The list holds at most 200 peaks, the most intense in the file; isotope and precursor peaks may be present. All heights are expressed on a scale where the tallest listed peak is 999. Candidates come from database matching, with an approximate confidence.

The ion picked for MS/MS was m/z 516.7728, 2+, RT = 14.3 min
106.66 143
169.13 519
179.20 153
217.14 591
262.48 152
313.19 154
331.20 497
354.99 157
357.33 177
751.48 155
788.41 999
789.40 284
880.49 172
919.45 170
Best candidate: IMSLQEPSK
Probability correct: 0.90
PTMs: none | Chemical formula: C44H77N11O15S | Mass error: -1.0 ppm | Share of listed intensity explained: 62% | Residues the ladder does not order: S3-E6, P7-K9
Identified fragments:
217.14 a2
313.19 y3-H2O
331.20 y3
788.41 y7
789.40 y7 iso1
919.45 y8

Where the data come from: Sampled organism(s): Eubacterium maltosivorans. Recorded for this sample: material: cells; medium: basal medium with 2.5 g/L peptone and 2.5 g/L yeast extract; treatment: carnitine; dose: 20 mM; time: late exponential phase. The proteins were cleaved with trypsin. Instrument = Orbitrap Exploris 480; fragmentation = HCD.